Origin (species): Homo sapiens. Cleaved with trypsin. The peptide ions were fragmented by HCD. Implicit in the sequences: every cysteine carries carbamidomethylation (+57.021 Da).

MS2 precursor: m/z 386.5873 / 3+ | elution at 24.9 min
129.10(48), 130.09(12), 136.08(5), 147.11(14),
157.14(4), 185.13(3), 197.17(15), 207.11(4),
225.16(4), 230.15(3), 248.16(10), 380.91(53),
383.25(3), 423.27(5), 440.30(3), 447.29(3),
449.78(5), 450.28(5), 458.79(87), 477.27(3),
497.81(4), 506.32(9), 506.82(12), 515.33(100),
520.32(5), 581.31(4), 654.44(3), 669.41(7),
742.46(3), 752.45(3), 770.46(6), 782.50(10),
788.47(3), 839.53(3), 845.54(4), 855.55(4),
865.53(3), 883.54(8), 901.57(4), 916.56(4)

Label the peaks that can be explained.
147.11: y(1) +K, 248.16: y(2) +T, 477.27: y(4) +TQ, 423.27: y(7)++ +VRL, 916.56: y(8) +A, 458.79: y(8)++, 515.33: y(9)++ +I, 506.32: b(9)++, 129.10: y(1)-H2O, 130.09: y(1)-NH3, 230.15: y(2)-H2O, 449.78: y(8)-H2O++, 450.28: y(8)-NH3++, 506.82: y(9)-NH3++, 225.16: b(2)-NH3, 383.25: b(7)-NH3++, 447.29: b(8)-NH3++, 497.81: b(9)-NH3++, 380.91: p-NH3+++, 157.14: internal IA-CO, 185.13: internal IA, 440.30: internal IAVR

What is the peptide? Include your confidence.
KIAVRLTQTK
Confidence in the match: 0.99

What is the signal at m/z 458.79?
It is y(8)++ at m/z 458.79: the last 8 residues (AVRLTQTK), charge 2+.